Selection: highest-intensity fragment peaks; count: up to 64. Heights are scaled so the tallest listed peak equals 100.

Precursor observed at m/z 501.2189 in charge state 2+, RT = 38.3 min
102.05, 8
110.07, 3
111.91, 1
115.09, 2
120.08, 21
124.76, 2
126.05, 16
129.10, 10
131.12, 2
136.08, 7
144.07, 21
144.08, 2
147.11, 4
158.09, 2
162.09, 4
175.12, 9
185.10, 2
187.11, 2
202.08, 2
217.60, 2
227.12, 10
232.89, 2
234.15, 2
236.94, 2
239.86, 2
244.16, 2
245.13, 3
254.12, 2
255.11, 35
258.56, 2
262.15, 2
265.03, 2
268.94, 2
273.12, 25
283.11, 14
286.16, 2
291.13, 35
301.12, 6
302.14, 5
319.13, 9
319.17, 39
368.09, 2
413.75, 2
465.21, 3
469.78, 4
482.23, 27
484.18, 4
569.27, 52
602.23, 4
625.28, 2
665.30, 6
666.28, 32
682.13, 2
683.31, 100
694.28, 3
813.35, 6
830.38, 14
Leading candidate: [+42.0106]-EFNSYGSR, almost certain
Modified residues: acetylation on the N-terminus; Chemical formula: C43H60N12O16; Mass error: -1.8 ppm; Cleavages seen: 7 of 7; From protein: Cytoplasmic aconitate hydratase (ACO1, P21399); Location: 705-712; Residues whose order the peaks leave open: none
Fragment assignments:
102.05, 8 (imm(E))
110.07, 3 (unassigned)
111.91, 1 (unassigned)
115.09, 2 (unassigned)
120.08, 21 (imm(F))
124.76, 2 (unassigned)
126.05, 16 (unassigned)
129.10, 10 (unassigned)
131.12, 2 (unassigned)
136.08, 7 (imm(Y))
144.07, 21 (a1)
144.08, 2 (unassigned)
147.11, 4 (unassigned)
158.09, 2 (y1-NH3)
162.09, 4 (unassigned)
175.12, 9 (y1)
185.10, 2 (unassigned)
187.11, 2 (unassigned)
202.08, 2 (unassigned)
217.60, 2 (unassigned)
227.12, 10 (unassigned)
232.89, 2 (unassigned)
234.15, 2 (unassigned)
236.94, 2 (unassigned)
239.86, 2 (unassigned)
244.16, 2 (unassigned)
245.13, 3 (y2-NH3)
254.12, 2 (unassigned)
255.11, 35 (unassigned)
258.56, 2 (unassigned)
262.15, 2 (y2)
265.03, 2 (unassigned)
268.94, 2 (unassigned)
273.12, 25 (unassigned)
283.11, 14 (unassigned)
286.16, 2 (unassigned)
291.13, 35 (a2)
301.12, 6 (b2-H2O)
302.14, 5 (y3-NH3)
319.13, 9 (b2)
319.17, 39 (y3)
368.09, 2 (unassigned)
413.75, 2 (unassigned)
465.21, 3 (y4-NH3)
469.78, 4 (unassigned)
482.23, 27 (y4)
484.18, 4 (unassigned)
569.27, 52 (y5)
602.23, 4 (unassigned)
625.28, 2 (unassigned)
665.30, 6 (y6-H2O)
666.28, 32 (y6-NH3)
682.13, 2 (unassigned)
683.31, 100 (y6)
694.28, 3 (unassigned)
813.35, 6 (y7-NH3)
830.38, 14 (y7)

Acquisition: Taxonomy: Homo sapiens. Proteins were subjected to digestion with trypsin. Precursors were fragmented using HCD.